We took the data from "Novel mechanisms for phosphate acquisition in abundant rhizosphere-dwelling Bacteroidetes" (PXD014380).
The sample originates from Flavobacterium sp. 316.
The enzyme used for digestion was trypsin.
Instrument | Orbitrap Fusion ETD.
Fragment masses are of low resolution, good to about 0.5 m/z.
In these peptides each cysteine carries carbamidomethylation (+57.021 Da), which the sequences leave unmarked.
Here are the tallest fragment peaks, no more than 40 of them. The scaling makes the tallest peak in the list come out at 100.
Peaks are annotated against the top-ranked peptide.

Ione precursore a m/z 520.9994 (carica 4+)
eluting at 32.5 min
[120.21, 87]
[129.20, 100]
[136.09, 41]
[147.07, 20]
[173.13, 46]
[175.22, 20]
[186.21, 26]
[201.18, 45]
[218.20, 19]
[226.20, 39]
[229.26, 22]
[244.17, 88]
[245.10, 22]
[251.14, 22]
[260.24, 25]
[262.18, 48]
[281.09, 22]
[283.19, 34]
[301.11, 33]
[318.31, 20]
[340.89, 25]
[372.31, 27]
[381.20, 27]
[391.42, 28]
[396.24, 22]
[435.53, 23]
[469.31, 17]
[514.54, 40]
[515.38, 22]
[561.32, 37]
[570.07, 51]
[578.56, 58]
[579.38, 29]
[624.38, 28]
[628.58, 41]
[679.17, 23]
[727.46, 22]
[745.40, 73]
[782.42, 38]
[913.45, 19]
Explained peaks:
120.21 imm F
129.20 y1-H2O
136.09 imm Y
147.07 y1
186.21 b2
226.20 y2-H2O
244.17 y2
283.19 b3-H2O
301.11 b3
372.31 y3
469.31 y4-H2O
514.54 y9 2+
624.38 y5
628.58 y11 2+
679.17 y12 2+
913.45 y8
Shortlist:
* GKDYNFTVENM[+15.9949]AAHDKPK - 0.98
Calculated monoisotopic mass: 2079.9684 Da | Bond coverage: 10 of 17 | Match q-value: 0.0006 | Source protein: Putative outermembrane protein (NU08_4469, A0A444VSC7) | Protein positions: 56-73 | Observed mass: 2079.968 Da